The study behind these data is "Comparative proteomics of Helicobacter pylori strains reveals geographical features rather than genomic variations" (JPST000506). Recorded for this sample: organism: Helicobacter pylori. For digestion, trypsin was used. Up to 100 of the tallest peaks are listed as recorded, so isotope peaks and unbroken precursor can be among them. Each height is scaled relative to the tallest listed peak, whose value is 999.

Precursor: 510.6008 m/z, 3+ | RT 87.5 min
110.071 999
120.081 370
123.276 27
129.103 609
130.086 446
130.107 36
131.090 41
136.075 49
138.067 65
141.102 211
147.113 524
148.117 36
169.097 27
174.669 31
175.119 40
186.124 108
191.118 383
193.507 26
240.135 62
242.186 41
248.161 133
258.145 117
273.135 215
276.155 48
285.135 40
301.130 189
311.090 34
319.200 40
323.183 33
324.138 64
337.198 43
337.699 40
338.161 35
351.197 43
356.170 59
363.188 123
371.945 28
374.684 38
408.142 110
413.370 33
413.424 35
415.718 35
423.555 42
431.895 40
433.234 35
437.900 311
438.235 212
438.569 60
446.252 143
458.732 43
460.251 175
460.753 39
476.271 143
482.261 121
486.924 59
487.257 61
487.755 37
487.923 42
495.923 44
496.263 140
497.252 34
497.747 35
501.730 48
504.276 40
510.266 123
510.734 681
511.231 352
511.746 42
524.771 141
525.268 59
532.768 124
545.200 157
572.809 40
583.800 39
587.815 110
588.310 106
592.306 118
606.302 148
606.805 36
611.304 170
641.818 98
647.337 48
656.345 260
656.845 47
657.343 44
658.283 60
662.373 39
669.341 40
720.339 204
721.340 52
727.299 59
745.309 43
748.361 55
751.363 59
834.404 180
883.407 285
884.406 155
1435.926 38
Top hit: AFHK(+57.02)QLHEYATK - 0.70
Ion assignments:
mz,ion
110.07,imm H
129.10,y1-H2O
147.11,y1
130.09,y1-NH3
191.12,a2
120.08,imm F
437.90,y10³⁺
656.35,y10²⁺
438.24,y10³⁺ M+1
460.25,b7²⁺
611.30,y5
606.30,b9²⁺
524.77,b8²⁺
248.16,y2
482.26,y4
587.82,y9²⁺
641.82,b10²⁺
487.26,y11³⁺ M+1
438.57,y10³⁺ M+2
356.17,b3
525.27,b8²⁺ M+1
486.92,y11³⁺
748.36,y6
136.08,imm Y
647.34,y10-H2O²⁺
656.85,y10²⁺ M+1
657.34,y10²⁺ M+2
131.09,y1-NH3 M+1
285.14,int. FH
669.34,b5
319.20,y3
460.75,b7²⁺ M+1
374.68,y6²⁺
606.81,b9²⁺ M+1
130.11,y1-H2O M+1
148.12,y1 M+1
338.16,b3-H2O
323.18,int. HK(+57.02)